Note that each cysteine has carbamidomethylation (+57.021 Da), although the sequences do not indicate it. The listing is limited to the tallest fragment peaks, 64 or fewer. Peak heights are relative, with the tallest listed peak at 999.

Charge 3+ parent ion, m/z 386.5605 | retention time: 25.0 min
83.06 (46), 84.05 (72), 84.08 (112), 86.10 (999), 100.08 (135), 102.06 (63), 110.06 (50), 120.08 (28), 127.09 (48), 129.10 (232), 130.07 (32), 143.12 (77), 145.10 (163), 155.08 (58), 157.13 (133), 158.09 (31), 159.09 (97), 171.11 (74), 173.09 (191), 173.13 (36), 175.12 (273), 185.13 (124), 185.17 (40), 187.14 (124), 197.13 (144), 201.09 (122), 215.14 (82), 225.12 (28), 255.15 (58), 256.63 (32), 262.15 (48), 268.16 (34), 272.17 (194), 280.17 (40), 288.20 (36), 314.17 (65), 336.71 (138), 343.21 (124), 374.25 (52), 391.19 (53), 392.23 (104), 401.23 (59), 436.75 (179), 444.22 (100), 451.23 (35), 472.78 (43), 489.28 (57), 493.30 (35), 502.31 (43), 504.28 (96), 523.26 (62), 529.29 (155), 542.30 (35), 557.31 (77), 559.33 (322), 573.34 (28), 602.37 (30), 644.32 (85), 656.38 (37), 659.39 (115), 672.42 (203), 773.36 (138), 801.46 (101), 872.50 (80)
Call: ATLAELGQAKR
P(correct): 99%
Also possible: none in contention
PTMs: none; Elemental formula: C49H88N16O16; Theoretical neutral mass: 1156.6564 Da; Precursor error: +2.8 ppm; Matched intensity: 65%; Backbone bonds with an ion: 8 of 10; Neutral mass: 1156.660 Da
Identified fragments:
86.10: Imm-L/I
559.33: y_5
175.12: y_1
672.42: y_6
173.09: b_2
436.75: y_8++
145.10: a_2
197.13: internal TL-H2O
336.71: y_6++
157.13: internal LA-CO
185.13: internal LA
187.14: internal TL-CO
201.09: internal AE
84.08: Imm-K-NH3
392.23: y_7-H2O++
801.46: y_7
215.14: internal TL
872.50: y_8
143.12: internal LG-CO
171.11: internal LG
84.05: Imm-E-H2O
314.17: internal LAE
102.06: Imm-E
401.23: y_7++
155.08: b_2-H2O
374.25: y_3
502.31: y_4
280.17: y_5++
542.30: y_5-NH3
493.30: y_9++
268.16: b_3-H2O
158.09: y_1-NH3

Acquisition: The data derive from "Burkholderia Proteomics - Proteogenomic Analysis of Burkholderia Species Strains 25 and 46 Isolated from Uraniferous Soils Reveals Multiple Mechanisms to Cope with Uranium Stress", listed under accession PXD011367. Organism of origin: Burkholderia sp. H5.7(2011). Recorded for this sample: strain: SRS-46; genome: SAMN08567954; material: cells; treatment: untreated (no uranium); dose: 0 µM uranium; time: 1 day; medium: 4 M medium with 0.04% yeast extract. Proteins were subjected to digestion with trypsin. These spectra were measured on Q Exactive.